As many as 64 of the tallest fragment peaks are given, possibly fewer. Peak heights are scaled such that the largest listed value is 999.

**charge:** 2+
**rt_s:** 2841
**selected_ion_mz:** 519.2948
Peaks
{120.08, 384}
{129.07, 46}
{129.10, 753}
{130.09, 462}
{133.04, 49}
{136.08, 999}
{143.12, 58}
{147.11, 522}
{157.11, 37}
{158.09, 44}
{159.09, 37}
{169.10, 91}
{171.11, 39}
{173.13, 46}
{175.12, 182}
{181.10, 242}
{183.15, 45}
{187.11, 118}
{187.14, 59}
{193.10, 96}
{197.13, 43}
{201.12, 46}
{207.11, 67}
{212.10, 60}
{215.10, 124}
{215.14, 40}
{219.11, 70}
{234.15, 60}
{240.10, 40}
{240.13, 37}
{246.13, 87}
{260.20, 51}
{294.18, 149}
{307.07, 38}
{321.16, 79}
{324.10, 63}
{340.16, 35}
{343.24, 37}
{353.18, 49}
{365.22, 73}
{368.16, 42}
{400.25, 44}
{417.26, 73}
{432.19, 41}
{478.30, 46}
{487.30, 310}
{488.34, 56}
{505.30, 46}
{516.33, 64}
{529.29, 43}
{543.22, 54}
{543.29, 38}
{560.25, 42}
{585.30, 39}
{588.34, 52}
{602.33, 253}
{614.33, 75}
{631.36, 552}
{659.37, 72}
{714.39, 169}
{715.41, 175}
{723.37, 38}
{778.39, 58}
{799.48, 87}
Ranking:
1. RFIVDM[Oxidation]IK (secure, 99%)
PTMs: oxidation on M6
Molecular formula: C47H80N12O12S
Monoisotopic mass: 1036.5739 Da
Mass error: +1.1 ppm
Neutral mass: 1036.575 Da
Explained peaks:
imm(F): 120.08
y(1)-H2O: 129.10
y(1)-NH3: 130.09
y(1): 147.11
y(2): 260.20
y(3)-CH4SO: 343.24
b(3): 417.26
parent-CH4SO++: 487.30
a(4): 488.34
b(4): 516.33
b(5)-NH3: 614.33
b(5): 631.36
b(6)-CH4SO: 714.39
b(6): 778.39

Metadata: For digestion, trypsin was used. Note that the data were acquired on Q Exactive with HCD fragmentation.